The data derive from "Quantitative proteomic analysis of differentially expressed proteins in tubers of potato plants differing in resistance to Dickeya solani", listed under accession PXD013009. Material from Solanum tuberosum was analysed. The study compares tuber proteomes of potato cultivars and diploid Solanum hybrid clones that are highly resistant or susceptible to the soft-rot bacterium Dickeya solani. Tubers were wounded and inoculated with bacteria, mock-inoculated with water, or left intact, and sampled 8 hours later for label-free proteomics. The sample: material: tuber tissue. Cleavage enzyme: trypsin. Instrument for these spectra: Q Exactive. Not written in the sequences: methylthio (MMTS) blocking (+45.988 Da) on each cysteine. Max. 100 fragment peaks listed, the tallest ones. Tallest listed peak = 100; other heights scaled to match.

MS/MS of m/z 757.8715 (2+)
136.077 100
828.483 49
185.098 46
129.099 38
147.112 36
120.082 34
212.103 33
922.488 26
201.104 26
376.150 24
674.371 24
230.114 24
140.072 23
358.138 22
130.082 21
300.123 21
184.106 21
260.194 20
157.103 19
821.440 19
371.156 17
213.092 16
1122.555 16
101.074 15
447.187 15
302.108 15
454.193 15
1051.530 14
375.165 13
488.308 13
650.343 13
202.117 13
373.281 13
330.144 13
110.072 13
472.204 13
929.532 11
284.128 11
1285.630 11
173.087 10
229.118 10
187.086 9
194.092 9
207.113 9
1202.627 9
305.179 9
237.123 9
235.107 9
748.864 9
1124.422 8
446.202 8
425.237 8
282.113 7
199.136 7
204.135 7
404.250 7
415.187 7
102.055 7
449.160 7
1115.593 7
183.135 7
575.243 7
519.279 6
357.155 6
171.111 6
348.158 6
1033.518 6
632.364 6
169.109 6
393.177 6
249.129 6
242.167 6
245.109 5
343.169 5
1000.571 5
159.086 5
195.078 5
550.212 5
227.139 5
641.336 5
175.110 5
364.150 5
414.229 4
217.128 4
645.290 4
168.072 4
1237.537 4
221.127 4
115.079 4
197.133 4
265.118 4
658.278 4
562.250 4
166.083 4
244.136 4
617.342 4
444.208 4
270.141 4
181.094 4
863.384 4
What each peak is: 102.06 [imm E]; 120.08 [imm F]; 136.08 [imm Y]; 147.11 [y1+]; 202.12 [a2+]; 212.10 [b2-H2O+]; 230.11 [b2+]; 260.19 [y2+]; 364.15 [int YAE]; 373.28 [y3+]; 375.17 [b3-H2O+]; 376.15 [b3-NH3+]; 393.18 [b3+]; 446.20 [b4-H2O+]; 447.19 [b4-NH3+]; 488.31 [y4+]; 575.24 [b5-H2O+]; 674.37 [y6+]; 748.86 [precursor-H2O++]; 821.44 [y7+]; 922.49 [y8+]; 1033.52 [y9-H2O+]; 1051.53 [y9+]; 1237.54 [b11-H2O+]; 1285.63 [y11+]
Proposed sequence: QTYAETFGEDLLK
How sure: 0.99
Mods: none | Formula: C68H103N15O24 | Calculated mass: 1513.7300 Da | Mass error: -1.1 ppm | Backbone bonds with an ion: 10 of 12 | Stretches of unproven order: Q1-T2, G8-E9